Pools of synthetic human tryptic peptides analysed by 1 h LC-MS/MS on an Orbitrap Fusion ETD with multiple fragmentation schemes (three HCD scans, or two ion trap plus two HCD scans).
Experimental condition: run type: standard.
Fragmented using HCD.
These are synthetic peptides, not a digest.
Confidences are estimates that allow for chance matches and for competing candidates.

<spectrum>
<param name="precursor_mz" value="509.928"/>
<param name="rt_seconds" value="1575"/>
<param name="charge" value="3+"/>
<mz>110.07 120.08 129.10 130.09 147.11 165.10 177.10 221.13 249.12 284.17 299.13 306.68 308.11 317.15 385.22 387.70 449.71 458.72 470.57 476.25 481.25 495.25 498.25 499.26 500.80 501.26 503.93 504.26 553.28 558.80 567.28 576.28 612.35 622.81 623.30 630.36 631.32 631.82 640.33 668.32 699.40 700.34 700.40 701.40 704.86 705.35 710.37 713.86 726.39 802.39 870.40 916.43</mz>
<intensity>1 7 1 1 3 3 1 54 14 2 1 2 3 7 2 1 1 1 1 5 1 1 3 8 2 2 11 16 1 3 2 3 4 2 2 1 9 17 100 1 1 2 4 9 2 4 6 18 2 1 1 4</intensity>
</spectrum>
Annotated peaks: 110.07 is immonium H, 120.08 is immonium F, 129.10 is y(1)-H2O+, 130.09 is y(1)-NH3+, 147.11 is y(1)+, 221.13 is a(2)+, 249.12 is b(2)+, 284.17 is y(2)+, 306.68 is y(5)++, 385.22 is y(3)+, 449.71 is b(7)-H2O++, 458.72 is b(7)++, 476.25 is y(11)+++, 481.25 is y(4)-H2O+, 499.26 is y(4)+, 503.93 is p-H2O+++, 504.26 is p-NH3+++, 558.80 is y(9)++, 612.35 is y(5)+, 622.81 is b(10)++, 631.32 is y(10)-H2O++, 631.82 is y(10)-NH3++, 640.33 is y(10)++, 704.86 is y(11)-H2O++, 705.35 is y(11)-NH3++, 713.86 is y(11)++, 726.39 is y(6)+, 802.39 is b(6)+, 916.43 is b(7)+
Suggested sequence: TFYRFSNLNTHK
How sure: near certain
Close rivals: none close
Modifications: none | Formula: C70H102N20O19 | Matched intensity: 83% | Backbone bonds with an ion: 9 of 11 | Measured neutral mass: 1526.762 Da | Order not shown by the fragments: R4-S6